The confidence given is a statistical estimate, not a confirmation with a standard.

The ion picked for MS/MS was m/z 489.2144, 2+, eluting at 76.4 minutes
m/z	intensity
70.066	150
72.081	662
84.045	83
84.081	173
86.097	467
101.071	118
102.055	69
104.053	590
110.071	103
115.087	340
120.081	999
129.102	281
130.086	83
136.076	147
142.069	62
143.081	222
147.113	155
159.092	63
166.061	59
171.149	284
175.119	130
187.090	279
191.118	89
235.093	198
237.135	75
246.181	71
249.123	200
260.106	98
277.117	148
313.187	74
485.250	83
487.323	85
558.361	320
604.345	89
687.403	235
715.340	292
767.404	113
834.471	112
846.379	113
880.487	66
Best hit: MMTEFYR
Confidence in the match: near certain
PTMs: none
Mass error: -0.4 ppm
Intensity explained: 34%
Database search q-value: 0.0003
Source protein: Protein mono-ADP-ribosyltransferase PARP4 (PARP4, Q9UKK3)
Location: 320-326
Precursor neutral mass: 976.414 Da
Fragment assignments:
70.066	150	unassigned
72.081	662	unassigned
84.045	83	Imm-E-18
84.081	173	unassigned
86.097	467	unassigned
101.071	118	unassigned
102.055	69	Imm-E
104.053	590	Imm-M
110.071	103	unassigned
115.087	340	unassigned
120.081	999	Imm-F
129.102	281	unassigned
130.086	83	unassigned
136.076	147	Imm-Y
142.069	62	unassigned
143.081	222	unassigned
147.113	155	unassigned
159.092	63	unassigned
166.061	59	unassigned
171.149	284	unassigned
175.119	130	y1
187.090	279	unassigned
191.118	89	unassigned
235.093	198	a2
237.135	75	unassigned
246.181	71	unassigned
249.123	200	unassigned
260.106	98	unassigned
277.117	148	unassigned
313.187	74	unassigned
485.250	83	y3
487.323	85	unassigned
558.361	320	unassigned
604.345	89	unassigned
687.403	235	unassigned
715.340	292	y5
767.404	113	unassigned
834.471	112	unassigned
846.379	113	y6
880.487	66	unassigned

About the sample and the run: Species in the dataset: Homo sapiens and Mus musculus. The protease here was trypsin. The peptides were measured on Q Exactive.